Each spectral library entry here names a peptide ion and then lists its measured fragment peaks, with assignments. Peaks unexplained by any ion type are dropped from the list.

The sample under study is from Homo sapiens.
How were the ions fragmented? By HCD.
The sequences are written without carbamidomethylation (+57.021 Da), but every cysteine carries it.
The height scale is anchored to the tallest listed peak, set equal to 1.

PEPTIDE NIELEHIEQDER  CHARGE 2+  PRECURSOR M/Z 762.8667
* 110.0710[0.03] imm H
* 175.1186[0.19] y(1)
* 200.1390[0.71] a(2)
* 228.1339[0.50] b(2)
* 243.1334[0.03] IE internal
* 287.1339[0.04] y(2)-17
* 304.1610[1.00] y(2)
* 340.1493[0.07] b(3)-17
* 357.1761[0.51] b(3)
* 419.1879[0.04] y(3)
* 463.7214[0.17] y(7)^2+
* 470.2611[0.10] b(4)
* 528.2392[0.04] y(8)^2+
* 547.2441[0.13] y(4)
* 584.7811[0.10] y(9)^2+
* 599.3056[0.07] b(5)
* 640.2967[0.11] y(10)-18^2+
* 640.7960[0.13] y(10)-17^2+
* 649.3056[0.29] y(10)^2+
* 676.2889[0.40] y(5)
* 705.8424[0.07] y(11)^2+
* 708.3647[0.08] a(6)
* 736.3622[0.21] b(6)
* 754.3563[0.38] p-17^2+
* 789.3716[0.34] y(6)
* 849.4438[0.14] b(7)
* 926.4297[0.61] y(7)
* 978.4857[0.08] b(8)
* 1037.4681[0.07] y(8)-18
* 1055.4749[0.45] y(8)
* 1168.5587[0.30] y(9)
* 1221.5828[0.23] b(10)
* 1279.5981[0.07] y(10)-18
* 1297.5950[0.31] y(10)
Chance of being right: 0.99

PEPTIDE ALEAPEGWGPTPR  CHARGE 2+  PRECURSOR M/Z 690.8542
* 157.1347[0.87] a(2)
* 159.0930[0.05] imm W
* 175.1206[0.05] y(1)
* 185.1299[0.73] b(2)
* 199.1088[0.12] PT internal
* 201.0890[0.06] EA internal
* 227.1043[0.18] PE internal
* 243.1353[0.05] LE internal
* 255.1478[0.06] y(2)-17
* 272.1732[0.12] y(2)
* 284.1260[0.12] PEG internal
* 314.1734[0.27] b(3)
* 385.2104[0.06] b(4)
* 470.2749[0.07] y(4)
* 498.7542[0.20] y(9)^2+
* 527.2959[0.44] y(5)
* 713.3814[0.07] y(6)
* 770.3965[0.42] y(7)
* 899.4474[0.15] y(8)
* 996.4957[1.00] y(9)
* 1067.5277[0.21] y(10)
* 1196.5684[0.12] y(11)
Chance of being right: 0.99

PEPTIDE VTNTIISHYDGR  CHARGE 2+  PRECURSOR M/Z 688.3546
* 110.0718[0.20] imm H
* 136.0760[0.27] imm Y
* 173.1287[0.13] a(2)
* 175.1193[0.25] y(1)
* 183.1134[0.05] b(2)-18
* 198.0877[0.13] TN-18 internal
* 201.1242[0.15] b(2)
* 215.1390[0.05] TI internal
* 216.0982[0.16] TN internal
* 232.1410[0.66] y(2)
* 398.2033[0.22] b(4)-18
* 416.2168[0.11] b(4)
* 510.2335[0.11] y(4)
* 511.2906[0.05] b(5)-18
* 647.2915[0.21] y(5)
* 734.3224[0.65] y(6)
* 829.3996[0.05] y(7)-18
* 847.4064[1.00] y(7)
* 960.4854[0.25] y(8)
* 1061.5323[0.13] y(9)
* 1175.5909[0.13] y(10)
Chance of being right: 0.99